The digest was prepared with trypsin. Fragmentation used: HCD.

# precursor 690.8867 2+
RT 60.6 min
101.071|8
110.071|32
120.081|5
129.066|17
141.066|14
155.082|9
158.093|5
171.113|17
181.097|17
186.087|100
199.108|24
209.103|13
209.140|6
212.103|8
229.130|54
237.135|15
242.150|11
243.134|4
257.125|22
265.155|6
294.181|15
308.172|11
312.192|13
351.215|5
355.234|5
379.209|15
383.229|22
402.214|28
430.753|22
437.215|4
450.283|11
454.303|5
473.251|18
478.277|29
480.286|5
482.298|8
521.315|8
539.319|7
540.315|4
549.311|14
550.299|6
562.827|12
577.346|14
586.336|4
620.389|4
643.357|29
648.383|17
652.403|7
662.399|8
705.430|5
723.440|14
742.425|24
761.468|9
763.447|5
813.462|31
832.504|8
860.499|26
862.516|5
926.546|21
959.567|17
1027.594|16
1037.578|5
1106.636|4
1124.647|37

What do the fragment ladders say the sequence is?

The neutral mass of the precursor (m/z 690.8867, 2+) is 1379.759 Da.

Here is the y series, read from the C-terminus and starting from water plus a proton (19.018):
y2 265.155: +246.137 = perhaps F + V (order unknown)
y3 402.214: +137.059 = H
y4 473.251: +71.037 = A
y5 586.336: +113.085 = L/I
y6 643.357: +57.021 = G
y7 742.425: +99.068 = V
y8 813.462: +71.037 = A
y9 926.546: +113.084 = L/I
y10 1027.594: +101.048 = T
y11 1124.647: +97.053 = P
From the final y ion to the full peptide (MH+): 256.12 = a gap consistent with Q + Q

For the b series, read from the N-terminus and start from a proton (1.007):
b(n) 129.066: +128.059 = perhaps Q, or A + G (order unknown)
b(n) 186.087: +57.021 = G
b(n) 257.125: +71.038 = A

These steps get as far as [128.059 Da]GAPTLAVGLAH[246.137 Da], leaving the gaps open. Mass does not tell L from I, so L stands for either.

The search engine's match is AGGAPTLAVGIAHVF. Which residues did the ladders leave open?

Gap 128.059 -> AG (128.059)
Gap 246.137 -> VF (246.137)
Calculated mass 1379.756 Da; observed 1379.759 Da.

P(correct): 0.99
Peak assignments: a2 101.071, imm. H 110.071, imm. F 120.081, b2 129.066, a3 158.093, internal AV 171.113, internal PT-18 181.097, b3 186.087, internal PT 199.108, internal AH 209.103, internal HV-28 209.140, a4 229.130, internal HV 237.135, internal GIA 242.150, b4 257.125, y2 265.155, internal PTL-18 294.181, internal AHV 308.172, internal PTL 312.192, internal GIAH 379.209, internal APTL 383.229, y3 402.214, b6-18 437.215, y4 473.251, internal PTLAV 482.298, internal PTLAVG 539.319, b7-18 550.299, y11^2+ 562.827, y5 586.336, y6 643.357, y7 742.425, y8 813.462, y9 926.546, y10 1027.594, y11-18 1106.636, y11 1124.647